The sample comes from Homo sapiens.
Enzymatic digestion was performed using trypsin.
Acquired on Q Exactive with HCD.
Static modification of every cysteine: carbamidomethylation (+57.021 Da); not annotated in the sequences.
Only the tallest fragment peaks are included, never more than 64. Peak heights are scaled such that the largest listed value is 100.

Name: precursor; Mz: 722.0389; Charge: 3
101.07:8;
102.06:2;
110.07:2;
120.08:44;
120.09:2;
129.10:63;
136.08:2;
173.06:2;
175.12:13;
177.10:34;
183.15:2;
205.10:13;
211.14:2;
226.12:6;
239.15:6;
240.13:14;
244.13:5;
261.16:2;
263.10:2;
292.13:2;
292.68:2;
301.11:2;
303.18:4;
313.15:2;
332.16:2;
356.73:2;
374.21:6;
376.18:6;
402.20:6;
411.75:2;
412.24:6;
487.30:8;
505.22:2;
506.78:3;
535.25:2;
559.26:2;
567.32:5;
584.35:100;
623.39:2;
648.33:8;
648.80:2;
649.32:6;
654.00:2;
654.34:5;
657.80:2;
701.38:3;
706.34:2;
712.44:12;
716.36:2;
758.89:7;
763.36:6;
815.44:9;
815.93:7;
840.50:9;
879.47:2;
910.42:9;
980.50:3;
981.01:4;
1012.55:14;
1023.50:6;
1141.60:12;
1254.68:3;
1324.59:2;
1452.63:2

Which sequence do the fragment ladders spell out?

The precursor is at m/z 722.0389, its charge is 3+, and its neutral mass is 2163.095 Da.

y series (read from the C-terminus; start 19.018, water plus a proton):
y1 175.12: +156.10 = R
y2 303.18: +128.06 = Q
y3 374.21: +71.03 = A
y4 487.30: +113.09 = L/I
y5 584.35: +97.05 = P
y6 712.44: +128.09 = K
y7 840.50: +128.06 = Q
y9 1012.55: +172.05 = a gap that may be D + G (this step gives no order)
y10 1141.60: +129.05 = E
y11 1254.68: +113.08 = L/I
Whole peptide (MH+) minus the last y ion: 909.42 = a stretch of undetermined residues

b series, N-terminal end first, starting from the mass of a proton (1.007):
b2 205.10: +204.09 = a gap that may be F + G (this step gives no order)
b3 292.13: +87.03 = S
b5 535.25: +243.12 = a gap that may be D + K, or G + W, or R + S (this step gives no order)
b6 648.33: +113.08 = L/I
b7 763.36: +115.03 = D
b8 910.42: +147.06 = F
b9 1023.50: +113.08 = L/I
b 1324.59: +301.09 = a gap that may be D + W (this step gives no order)

So far the sequence reads [gap 204.09]S[gap 243.12]LDFLE[gap 172.05]QKPLAQR, with masses in place of the unread parts. Read L as L or I.

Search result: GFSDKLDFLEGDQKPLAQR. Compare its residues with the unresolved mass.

204.09 Da is GF, whose residues add up to 204.090.
243.12 Da is DK, whose residues add up to 243.122.
172.05 Da is GD, whose residues add up to 172.048.
Calculated mass 2163.096 Da; observed 2163.095 Da.

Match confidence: 0.99
Labelled peaks: 175.12: y1, 303.18: y2, 374.21: y3, 487.30: y4, 584.35: y5, 292.68: y5++, 712.44: y6, 356.73: y6++, 840.50: y7, 1012.55: y9, 506.78: y9++, 1141.60: y10, 1254.68: y11, 701.38: y12++, 758.89: y13++, 815.44: y14++, 879.47: y15++, 980.50: y17++, 654.00: y17+++, 205.10: b2, 292.13: b3, 535.25: b5, 648.33: b6, 763.36: b7, 910.42: b8, 1023.50: b9, 1324.59: b12, 567.32: y5-NH3, 412.24: y7-NH3++, 177.10: a2, 716.36: precursor-NH3+++, 173.06: GD internal, 183.15: PL-CO internal, 211.14: PL internal, 244.13: DK internal, 261.16: FL internal, 263.10: DF internal, 301.11: GDQ internal, 376.18: LDF internal, 101.07: immonium Q, 102.06: immonium E, 120.08: immonium F, 654.34: y17+++ M+1